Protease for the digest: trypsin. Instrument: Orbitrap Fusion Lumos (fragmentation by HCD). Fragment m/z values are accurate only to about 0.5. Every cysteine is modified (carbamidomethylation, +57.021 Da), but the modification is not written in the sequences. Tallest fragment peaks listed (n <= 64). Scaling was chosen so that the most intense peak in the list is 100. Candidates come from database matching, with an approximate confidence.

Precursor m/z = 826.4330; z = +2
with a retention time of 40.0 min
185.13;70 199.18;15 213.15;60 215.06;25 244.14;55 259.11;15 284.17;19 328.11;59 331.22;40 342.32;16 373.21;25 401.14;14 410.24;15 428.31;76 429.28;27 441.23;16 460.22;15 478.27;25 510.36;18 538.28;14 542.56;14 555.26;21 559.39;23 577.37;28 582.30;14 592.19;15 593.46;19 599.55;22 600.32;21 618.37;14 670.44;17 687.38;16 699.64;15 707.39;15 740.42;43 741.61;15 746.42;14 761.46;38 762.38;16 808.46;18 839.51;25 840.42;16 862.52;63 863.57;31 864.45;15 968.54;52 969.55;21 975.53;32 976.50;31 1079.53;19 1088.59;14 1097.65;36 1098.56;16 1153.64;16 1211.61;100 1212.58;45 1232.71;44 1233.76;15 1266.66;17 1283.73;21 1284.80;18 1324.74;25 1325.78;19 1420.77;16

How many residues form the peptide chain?
Residues: 14.

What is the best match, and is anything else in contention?
VDLLNEEVYVFSPK
Reliability: firm, 99%
Other contenders: nothing close

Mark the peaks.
{"1211.61": "y10", "328.11": "b3", "244.14": "y2", "968.54": "y8", "1212.58": "y10+i", "740.42": "y6", "331.22": "y3", "1097.65": "y9", "577.37": "y5", "215.06": "b2", "839.51": "y7", "1324.74": "y11", "478.27": "y4", "559.39": "y5-H2O", "969.55": "y8+i", "555.26": "b5", "1079.53": "y9-H2O", "1325.78": "y11+i", "441.23": "b4", "1098.56": "y9+i", "840.42": "y7+i", "1420.77": "y12-NH3", "460.22": "y4-H2O", "741.61": "y6+i", "538.28": "b5-NH3"}